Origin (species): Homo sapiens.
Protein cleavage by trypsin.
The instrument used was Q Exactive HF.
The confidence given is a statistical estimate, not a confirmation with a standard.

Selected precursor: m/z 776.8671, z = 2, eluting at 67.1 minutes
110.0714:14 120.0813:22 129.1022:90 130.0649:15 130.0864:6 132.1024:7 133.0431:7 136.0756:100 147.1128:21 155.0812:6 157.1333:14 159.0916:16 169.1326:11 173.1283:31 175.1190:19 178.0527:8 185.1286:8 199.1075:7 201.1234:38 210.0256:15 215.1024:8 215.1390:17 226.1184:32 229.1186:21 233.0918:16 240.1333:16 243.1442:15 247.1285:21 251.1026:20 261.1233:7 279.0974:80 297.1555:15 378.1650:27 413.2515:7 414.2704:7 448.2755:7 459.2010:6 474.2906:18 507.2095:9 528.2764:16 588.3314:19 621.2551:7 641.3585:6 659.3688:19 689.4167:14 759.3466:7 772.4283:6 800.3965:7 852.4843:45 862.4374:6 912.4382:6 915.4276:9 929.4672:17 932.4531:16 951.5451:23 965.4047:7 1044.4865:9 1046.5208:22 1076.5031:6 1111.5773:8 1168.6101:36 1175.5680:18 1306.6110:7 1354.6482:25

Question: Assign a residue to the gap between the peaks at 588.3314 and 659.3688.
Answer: Gap 71.0374: alanine (A), residue mass 71.0371.

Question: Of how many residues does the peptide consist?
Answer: 13 residues long.

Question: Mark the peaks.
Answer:
132.1024,y1
247.1285,y2
474.2906,y4
588.3314,y5
659.3688,y6
1046.5208,y9
1175.5680,y10
279.0974,b2
378.1650,b3
507.2095,b4
621.2551,b5
965.4047,b8
1306.6110,b11
229.1186,y2-H2O
641.3585,y6-H2O
251.1026,a2
413.2515,ANKV internal
459.2010,NC[Carbamidomethyl]LA internal
133.0431,immonium C(cam)
136.0756,immonium Y

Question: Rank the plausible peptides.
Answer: YDVENC[Carbamidomethyl]LANKVDL, secure

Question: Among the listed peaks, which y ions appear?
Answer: y1, y2, y4, y5, y6, y9 and y10.

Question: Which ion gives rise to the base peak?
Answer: Peak at m/z 136.0756, assigned immonium Y: the immonium ion of tyrosine.

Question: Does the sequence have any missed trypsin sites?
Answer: Missed cleavage count: 1; located after K10.